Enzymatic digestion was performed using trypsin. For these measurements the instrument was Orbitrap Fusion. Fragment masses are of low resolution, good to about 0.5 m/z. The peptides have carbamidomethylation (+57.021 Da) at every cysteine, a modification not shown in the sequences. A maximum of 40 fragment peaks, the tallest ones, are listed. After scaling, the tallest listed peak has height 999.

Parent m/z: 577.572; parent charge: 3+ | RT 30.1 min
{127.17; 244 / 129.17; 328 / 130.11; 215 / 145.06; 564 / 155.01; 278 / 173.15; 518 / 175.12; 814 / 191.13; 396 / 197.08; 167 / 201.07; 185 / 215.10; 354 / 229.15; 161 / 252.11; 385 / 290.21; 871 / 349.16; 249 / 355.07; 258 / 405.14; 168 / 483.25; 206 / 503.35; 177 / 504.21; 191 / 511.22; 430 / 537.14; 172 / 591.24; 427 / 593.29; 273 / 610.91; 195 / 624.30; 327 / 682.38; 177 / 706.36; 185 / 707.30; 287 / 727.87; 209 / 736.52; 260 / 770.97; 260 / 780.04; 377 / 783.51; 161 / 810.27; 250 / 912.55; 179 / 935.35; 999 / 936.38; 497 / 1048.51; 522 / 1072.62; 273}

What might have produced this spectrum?
ATSGDNHLGGDDWDDR [99%]

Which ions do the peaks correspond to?
a2 (145.06) | b2 (173.15) | y1 (175.12) | y2 (290.21) | y3 (405.14) | b11-H2O^2+ (504.21) | y4 (591.24) | y10^2+ (593.29) | y5 (706.36) | y13^2+ (736.52) | y14-H2O^2+ (770.97) | y14^2+ (780.04) | y8 (935.35) | y8 isotope (936.38) | y9 (1048.51)

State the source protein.
Chaperone protein DnaK (dnaK, A0QQC8), residues 192 to 207.

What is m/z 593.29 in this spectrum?
m/z 593.29, ion y10^2+, the last 10 residues (HLGGDDWDDR), charge 2+.

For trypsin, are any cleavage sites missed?
Zero.

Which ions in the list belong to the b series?
b2.